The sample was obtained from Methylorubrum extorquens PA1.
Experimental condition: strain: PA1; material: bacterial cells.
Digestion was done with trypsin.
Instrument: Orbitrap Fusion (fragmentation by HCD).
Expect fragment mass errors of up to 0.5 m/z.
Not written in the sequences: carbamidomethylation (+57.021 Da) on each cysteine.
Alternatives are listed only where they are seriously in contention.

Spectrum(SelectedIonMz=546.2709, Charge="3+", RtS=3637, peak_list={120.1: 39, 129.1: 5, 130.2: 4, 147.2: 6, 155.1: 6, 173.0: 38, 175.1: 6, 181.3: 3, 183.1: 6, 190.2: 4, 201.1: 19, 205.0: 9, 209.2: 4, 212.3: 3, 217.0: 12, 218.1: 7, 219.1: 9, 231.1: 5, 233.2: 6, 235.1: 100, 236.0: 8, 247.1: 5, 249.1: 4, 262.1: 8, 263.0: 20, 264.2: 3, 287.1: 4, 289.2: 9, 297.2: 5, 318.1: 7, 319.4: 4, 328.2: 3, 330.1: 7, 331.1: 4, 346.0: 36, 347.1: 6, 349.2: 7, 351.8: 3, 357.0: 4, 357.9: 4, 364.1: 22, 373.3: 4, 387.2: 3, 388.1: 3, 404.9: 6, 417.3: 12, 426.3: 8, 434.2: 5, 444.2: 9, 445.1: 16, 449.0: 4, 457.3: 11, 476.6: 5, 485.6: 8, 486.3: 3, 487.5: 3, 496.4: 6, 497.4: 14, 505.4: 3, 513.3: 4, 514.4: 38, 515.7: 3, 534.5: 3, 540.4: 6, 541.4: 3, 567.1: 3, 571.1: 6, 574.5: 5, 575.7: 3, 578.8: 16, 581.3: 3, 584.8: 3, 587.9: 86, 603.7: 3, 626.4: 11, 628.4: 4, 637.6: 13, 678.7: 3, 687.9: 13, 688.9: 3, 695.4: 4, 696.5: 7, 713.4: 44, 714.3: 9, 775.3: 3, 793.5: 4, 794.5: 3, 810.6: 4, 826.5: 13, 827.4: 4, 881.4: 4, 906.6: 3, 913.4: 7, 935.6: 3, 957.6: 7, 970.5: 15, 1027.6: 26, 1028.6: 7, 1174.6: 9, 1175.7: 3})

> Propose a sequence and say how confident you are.
DFTVFGGSLSEAHAAK
Assignment confidence: near certain, 99%

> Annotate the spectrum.
120.1 [immonium F] | 129.1 [y1-H2O] | 147.2 [y1] | 235.1 [a2] | 263.0 [b2] | 289.2 [y3] | 364.1 [b3] | 426.3 [y4] | 457.3 [y9²⁺] | 485.6 [y10²⁺] | 497.4 [y5] | 514.4 [y11²⁺] | 578.8 [y12-H2O²⁺] | 587.9 [y12²⁺] | 626.4 [y6] | 637.6 [y13²⁺] | 687.9 [y14²⁺] | 695.4 [y7-H2O] | 713.4 [y7] | 714.3 [y7 iso1] | 826.5 [y8] | 827.4 [y8 iso1] | 913.4 [y9] | 970.5 [y10] | 1027.6 [y11] | 1028.6 [y11 iso1] | 1174.6 [y12] | 1175.7 [y12 iso1]